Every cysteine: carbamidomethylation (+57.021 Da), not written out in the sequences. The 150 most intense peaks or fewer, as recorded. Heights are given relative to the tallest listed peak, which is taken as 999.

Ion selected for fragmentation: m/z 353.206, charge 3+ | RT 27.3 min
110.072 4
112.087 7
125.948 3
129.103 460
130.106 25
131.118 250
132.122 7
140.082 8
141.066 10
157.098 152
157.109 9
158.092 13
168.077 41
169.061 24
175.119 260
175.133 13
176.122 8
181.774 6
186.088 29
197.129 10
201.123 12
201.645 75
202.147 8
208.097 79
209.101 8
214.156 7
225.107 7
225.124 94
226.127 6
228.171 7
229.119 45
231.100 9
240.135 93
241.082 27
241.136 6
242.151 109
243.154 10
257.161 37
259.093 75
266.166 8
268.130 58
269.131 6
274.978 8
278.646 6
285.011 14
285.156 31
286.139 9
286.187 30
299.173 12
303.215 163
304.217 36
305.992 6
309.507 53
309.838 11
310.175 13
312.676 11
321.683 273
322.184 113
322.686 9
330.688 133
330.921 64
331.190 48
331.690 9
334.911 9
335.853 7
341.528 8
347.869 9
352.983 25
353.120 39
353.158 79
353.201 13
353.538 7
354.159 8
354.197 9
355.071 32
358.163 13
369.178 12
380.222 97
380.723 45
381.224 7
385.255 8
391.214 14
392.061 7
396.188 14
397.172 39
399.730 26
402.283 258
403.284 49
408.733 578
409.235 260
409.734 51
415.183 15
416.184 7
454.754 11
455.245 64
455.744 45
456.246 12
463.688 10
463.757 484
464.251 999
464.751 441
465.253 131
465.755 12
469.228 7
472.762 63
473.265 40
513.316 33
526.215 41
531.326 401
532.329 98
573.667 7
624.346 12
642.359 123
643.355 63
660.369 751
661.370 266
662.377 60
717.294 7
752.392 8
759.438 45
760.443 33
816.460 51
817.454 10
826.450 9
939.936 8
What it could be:
1) LQGVEEVKR	99%
Mods: none
Molecular formula: C45H80N14O15
Theoretical neutral mass: 1056.5928 Da
Cleavages seen: 8 of 8
Protein's organism: Homo sapiens
Observed mass: 1056.596 Da
Annotated peaks: 175.119 y1+, 303.215 y2+, 402.283 y3+, 201.645 y3++, 531.326 y4+, 266.166 y4++, 660.369 y5+, 330.688 y5++, 759.438 y6+, 380.222 y6++, 816.460 y7+, 408.733 y7++, 472.762 y8++, 242.151 b2+, 299.173 b3+, 157.109 y1-H2O+, 158.092 y1-NH3+, 286.187 y2-NH3+, 385.255 y3-NH3+, 513.316 y4-H2O+, 257.161 y4-H2O++, 642.359 y5-H2O+, 321.683 y5-H2O++, 399.730 y7-H2O++, 463.757 y8-H2O++, 464.251 y8-NH3++, 225.124 b2-NH3+, 214.156 a2+, 129.103 internal-GV-CO, 157.098 internal-GV, 186.088 internal-QG, 201.123 internal-VE-CO, 228.171 internal-VK, 229.119 internal-VE, 231.100 internal-EE-CO, 241.082 internal-EE-H2O, 259.093 internal-EE, 268.130 internal-GVE-H2O, 285.156 internal-QGV, 286.139 internal-GVE, 358.163 internal-VEE, 415.183 internal-GVEE, 112.087 R-NH3 immonium, 130.106 internal-GV-CO iso1, 176.122 y1+ iso1, 202.147 y3++ iso1, 226.127 b2-NH3+ iso1, 243.154 b2+ iso1, 269.131 internal-GVE-H2O iso1, 304.217 y2+ iso1, 322.184 y5-H2O++ iso1, 322.686 y5-H2O++ iso2, 331.190 y5++ iso1, 331.690 y5++ iso2, 380.723 y6++ iso1, 381.224 y6++ iso2, 403.284 y3+ iso1, 409.235 y7++ iso1, 409.734 y7++ iso2, 416.184 internal-GVEE iso1, 464.751 y8-NH3++ iso1, 465.253 y8-NH3++ iso2, 465.755 y8-NH3++ iso3, 473.265 y8++ iso1, 532.329 y4+ iso1, 661.370 y5+ iso1, 662.377 y5+ iso2, 760.443 y6+ iso1

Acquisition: Origin (species): Homo sapiens. Peptides were generated by digestion with trypsin. Peptide fragmentation: HCD.